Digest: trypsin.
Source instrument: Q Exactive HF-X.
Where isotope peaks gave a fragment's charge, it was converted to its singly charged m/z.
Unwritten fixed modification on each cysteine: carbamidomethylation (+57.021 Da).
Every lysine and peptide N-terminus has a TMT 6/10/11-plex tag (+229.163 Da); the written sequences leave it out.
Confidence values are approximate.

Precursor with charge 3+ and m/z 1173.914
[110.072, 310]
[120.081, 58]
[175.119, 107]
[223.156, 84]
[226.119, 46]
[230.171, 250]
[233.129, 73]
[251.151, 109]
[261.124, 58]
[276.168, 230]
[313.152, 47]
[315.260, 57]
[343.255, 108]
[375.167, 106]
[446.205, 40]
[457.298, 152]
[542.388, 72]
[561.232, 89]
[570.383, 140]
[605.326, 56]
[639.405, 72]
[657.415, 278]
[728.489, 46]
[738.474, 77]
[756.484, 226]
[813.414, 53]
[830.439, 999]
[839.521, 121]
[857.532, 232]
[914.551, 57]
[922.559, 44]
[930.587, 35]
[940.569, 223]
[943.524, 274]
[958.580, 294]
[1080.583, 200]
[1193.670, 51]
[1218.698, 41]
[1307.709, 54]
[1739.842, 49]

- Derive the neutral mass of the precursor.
  3518.720 Da, from (m/z − 1.00728) × 3.

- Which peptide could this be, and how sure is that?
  {"LNLSVTTPYNADFDGDEMNLHLPQSLETR": 0.99}

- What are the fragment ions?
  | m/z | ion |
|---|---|
| 830.439 | y7 |
| 110.072 | imm H |
| 958.580 | b7 |
| 657.415 | b4 |
| 943.524 | y8 |
| 230.171 | cleaved tag |
| 857.532 | b6 |
| 276.168 | y2 |
| 756.484 | b5 |
| 940.569 | b7-H2O |
| 1080.583 | y9 |
| 457.298 | b2 |
| 570.383 | b3 |
| 839.521 | b6-H2O |
| 251.151 | internal-LH |
| 343.255 | b1 |
| 175.119 | y1 |
| 375.167 | internal-PYN |
| 561.232 | internal-PYNAD |
| 223.156 | internal-LH-CO |
| 738.474 | b5-H2O |
| 233.129 | internal-PY-CO |
| 639.405 | b4-H2O |
| 542.388 | a3 |
| 261.124 | internal-PY |
| 120.081 | imm F |
| 315.260 | a1 |
| 605.326 | y5 |
| 1307.709 | y11 |
| 813.414 | y7-NH3 |
| 1193.670 | y10 |
| 1739.842 | y15 |
| 313.152 | internal-PQS |
| 728.489 | a5 |
| 226.119 | internal-PQ |
| 1218.698 | b9 |
| 446.205 | internal-PYNA |
| 930.587 | a7 |

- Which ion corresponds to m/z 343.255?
  Assignment for m/z 343.255: b1, i.e. the first residue (L), charge 1+.

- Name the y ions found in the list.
  y1, y2, y5, y7, y8, y9, y10, y11 and y15.

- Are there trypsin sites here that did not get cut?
  Zero missed sites.

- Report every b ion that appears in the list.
  b1, b2, b3, b4, b5, b6, b7 and b9.